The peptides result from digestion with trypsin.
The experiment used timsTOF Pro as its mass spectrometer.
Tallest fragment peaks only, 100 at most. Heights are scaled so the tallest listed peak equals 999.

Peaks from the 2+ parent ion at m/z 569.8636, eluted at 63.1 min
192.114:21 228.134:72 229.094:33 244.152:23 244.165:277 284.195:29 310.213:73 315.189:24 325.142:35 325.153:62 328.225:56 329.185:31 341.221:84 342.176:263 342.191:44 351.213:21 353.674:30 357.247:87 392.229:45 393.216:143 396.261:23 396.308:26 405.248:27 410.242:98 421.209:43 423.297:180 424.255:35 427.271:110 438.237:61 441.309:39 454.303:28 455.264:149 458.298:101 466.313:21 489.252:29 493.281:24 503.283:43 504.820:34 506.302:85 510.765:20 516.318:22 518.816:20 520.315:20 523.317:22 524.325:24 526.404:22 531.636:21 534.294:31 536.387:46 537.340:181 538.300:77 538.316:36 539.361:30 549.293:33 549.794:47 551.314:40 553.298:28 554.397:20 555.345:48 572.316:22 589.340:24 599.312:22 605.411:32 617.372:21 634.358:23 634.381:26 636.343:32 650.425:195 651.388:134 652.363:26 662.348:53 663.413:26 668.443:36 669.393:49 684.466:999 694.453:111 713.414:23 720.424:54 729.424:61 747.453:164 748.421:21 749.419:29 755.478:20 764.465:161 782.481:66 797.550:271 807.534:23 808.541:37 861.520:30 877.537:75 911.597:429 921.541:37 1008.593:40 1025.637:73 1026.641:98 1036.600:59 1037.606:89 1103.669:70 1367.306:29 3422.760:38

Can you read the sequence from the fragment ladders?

Charge 2+ and m/z 569.8636 put the neutral mass of the precursor at 1137.713 Da.

Here is the y series, read from the C-terminus and starting from water plus a proton (19.018):
y2 244.165: +225.147 = a gap that fits K + P (order open)
y3 357.247: +113.082 = L/I
y4 458.298: +101.051 = T
y6 684.466: +226.168 = a mass that would fit L/I + L/I
y7 797.550: +113.084 = L/I
y8 911.597: +114.047 = N
y9 1025.637: +114.040 = N
Subtracting the last y ion from MH+: 113.08 = L/I

Here is the b series, read from the N-terminus and starting from a proton (1.007):
b2 228.134: +227.127 = a gap that fits A + R, or L/I + N, or Q + V (order open)
b3 342.176: +114.042 = N
b4 455.264: +113.088 = L/I
b(n) 782.481: +327.217 = unidentified residues
What is left from the last b ion to MH+ less water: 338.23 = unidentified residues

These singly charged ions give only part of the sequence: LNNL[226.168]TL[225.147]. Read L as L or I.

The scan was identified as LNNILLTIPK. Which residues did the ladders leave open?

226.168 = LL (calculated 226.168)
225.147 = PK (calculated 225.148)
The peptide's calculated mass is 1137.712 Da.

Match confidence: secure, 99%
Fragment annotation: 244.165 y2 | 357.247 y3 | 458.298 y4 | 684.466 y6 | 797.550 y7 | 911.597 y8 | 1025.637 y9 | 228.134 b2 | 342.176 b3 | 455.264 b4 | 782.481 b7 | 1008.593 y9-17 | 325.153 b3-17 | 438.237 b4-17 | 551.314 b5-17 | 663.413 b6-18 | 764.465 b7-18 | 877.537 b8-18 | 229.094 internal NN | 310.213 internal LLT-18 | 328.225 internal LLT | 341.221 internal NIL | 441.309 internal ILLT | 454.303 internal NILL